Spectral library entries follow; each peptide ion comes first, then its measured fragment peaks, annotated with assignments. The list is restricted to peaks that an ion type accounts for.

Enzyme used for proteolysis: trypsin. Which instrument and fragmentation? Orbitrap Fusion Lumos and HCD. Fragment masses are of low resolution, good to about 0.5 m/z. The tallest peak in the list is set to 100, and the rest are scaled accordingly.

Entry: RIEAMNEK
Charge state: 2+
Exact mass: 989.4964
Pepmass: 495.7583
m/z | intensity (%) | label
258.18 | 32 | y2-H2O
270.21 | 4 | b2
276.17 | 19 | y2
373.21 | 8 | y3-NH3
381.19 | 3 | b3-H2O
390.22 | 10 | y3
399.22 | 15 | b3
422.89 | 9 | b7(2+)
442.34 | 6 | a4
470.36 | 41 | b4
471.29 | 9 | b4 13C
573.40 | 27 | a5
592.33 | 11 | y5
601.36 | 86 | b5
602.31 | 25 | b5 13C
687.44 | 16 | a6
698.38 | 9 | b6-NH3
699.34 | 5 | b6-NH3 13C
715.41 | 100 | b6
716.46 | 36 | b6 13C
721.33 | 5 | y6
826.40 | 4 | b7-H2O
827.51 | 20 | b7-NH3
834.50 | 7 | y7
844.44 | 85 | b7
845.40 | 59 | b7 13C
$$$$
Confidence: probable, 90%